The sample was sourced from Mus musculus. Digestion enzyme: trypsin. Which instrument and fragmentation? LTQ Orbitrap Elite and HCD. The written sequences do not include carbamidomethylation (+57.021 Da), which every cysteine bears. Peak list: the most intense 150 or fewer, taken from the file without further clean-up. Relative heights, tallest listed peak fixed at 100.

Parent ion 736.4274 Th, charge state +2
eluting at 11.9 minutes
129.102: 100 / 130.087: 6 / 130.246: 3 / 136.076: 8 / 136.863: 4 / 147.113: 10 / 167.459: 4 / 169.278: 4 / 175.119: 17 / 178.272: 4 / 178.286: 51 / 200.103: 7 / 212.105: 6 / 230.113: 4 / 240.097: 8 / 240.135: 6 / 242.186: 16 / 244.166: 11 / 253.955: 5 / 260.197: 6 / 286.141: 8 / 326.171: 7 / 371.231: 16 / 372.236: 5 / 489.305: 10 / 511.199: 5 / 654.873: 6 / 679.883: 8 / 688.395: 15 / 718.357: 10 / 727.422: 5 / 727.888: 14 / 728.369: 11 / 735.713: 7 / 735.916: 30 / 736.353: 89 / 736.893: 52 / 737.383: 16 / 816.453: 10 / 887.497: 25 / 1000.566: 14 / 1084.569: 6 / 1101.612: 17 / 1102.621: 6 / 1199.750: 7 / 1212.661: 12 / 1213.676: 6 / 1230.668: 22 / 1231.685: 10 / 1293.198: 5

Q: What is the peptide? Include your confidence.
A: LKETLAQAQTQLK
Probability correct: 99%
Other candidates: none

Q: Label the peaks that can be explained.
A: 147.11 (y1 +K), 260.20 (y2 +L), 489.31 (y4 +TQ), 688.40 (y6 +AQ), 816.45 (y7 +Q), 887.50 (y8 +A), 1000.57 (y9 +L), 1101.61 (y10 +T), 1230.67 (y11 +E), 679.88 (y12++ +K), 242.19 (b2 +LK), 371.23 (b3 +E), 1212.66 (b11), 129.10 (y1-H2O), 130.09 (y1-NH3), 654.87 (b12-NH3++), 727.42 (p-H2O++), 372.24 (b3 iso1), 1102.62 (y10 iso1)

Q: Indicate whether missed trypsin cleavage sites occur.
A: After K2; 1 in total.